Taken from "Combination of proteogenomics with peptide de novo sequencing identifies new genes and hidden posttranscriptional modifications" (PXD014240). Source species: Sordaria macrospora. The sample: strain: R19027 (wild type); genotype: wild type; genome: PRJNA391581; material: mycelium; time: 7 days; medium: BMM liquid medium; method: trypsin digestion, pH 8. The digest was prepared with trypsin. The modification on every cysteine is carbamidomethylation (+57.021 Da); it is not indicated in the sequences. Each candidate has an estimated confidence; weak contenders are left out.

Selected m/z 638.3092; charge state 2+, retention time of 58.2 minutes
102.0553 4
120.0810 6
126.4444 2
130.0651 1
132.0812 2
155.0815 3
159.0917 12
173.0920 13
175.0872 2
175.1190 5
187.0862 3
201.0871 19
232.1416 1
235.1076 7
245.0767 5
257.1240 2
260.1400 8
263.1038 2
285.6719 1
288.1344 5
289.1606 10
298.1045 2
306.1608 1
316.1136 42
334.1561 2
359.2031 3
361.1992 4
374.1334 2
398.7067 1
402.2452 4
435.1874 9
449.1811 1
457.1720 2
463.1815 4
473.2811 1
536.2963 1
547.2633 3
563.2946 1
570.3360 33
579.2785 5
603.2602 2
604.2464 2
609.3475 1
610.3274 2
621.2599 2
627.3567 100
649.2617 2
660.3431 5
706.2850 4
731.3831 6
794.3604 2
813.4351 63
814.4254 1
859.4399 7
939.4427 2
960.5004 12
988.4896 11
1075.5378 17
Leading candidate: AEDFWGPALGGR
Confidence: very high
Modifications: none; Precursor mass error: -0.4 ppm; Intensity explained: 82%; Bond coverage: 10 of 11; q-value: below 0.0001; Neutral mass: 1274.604 Da; Residues the ladder does not order: A1-E2
Peaks accounted for:
102.0553 4 imm E
120.0810 6 imm F
126.4444 2 none
130.0651 1 none
132.0812 2 none
155.0815 3 internal-GP
159.0917 12 imm W
173.0920 13 a2
175.0872 2 none
175.1190 5 y1
187.0862 3 none
201.0871 19 b2
232.1416 1 y2
235.1076 7 internal-DF-CO
245.0767 5 internal-ED
257.1240 2 none
260.1400 8 none
263.1038 2 internal-DF
285.6719 1 y6++
288.1344 5 none
289.1606 10 y3
298.1045 2 b3-H2O
306.1608 1 internal-FW-CO
316.1136 42 b3
334.1561 2 internal-FW
359.2031 3 none
361.1992 4 none
374.1334 2 none
398.7067 1 y8-NH3++
402.2452 4 y4
435.1874 9 a4
449.1811 1 internal-DFW
457.1720 2 none
463.1815 4 b4
473.2811 1 y5
536.2963 1 none
547.2633 3 none
563.2946 1 none
570.3360 33 y6
579.2785 5 none
603.2602 2 none
604.2464 2 none
609.3475 1 none
610.3274 2 y7-NH3
621.2599 2 none
627.3567 100 y7
649.2617 2 b5
660.3431 5 none
706.2850 4 b6
731.3831 6 none
794.3604 2 none
813.4351 63 y8
814.4254 1 none
859.4399 7 none
939.4427 2 none
960.5004 12 y9
988.4896 11 none
1075.5378 17 y10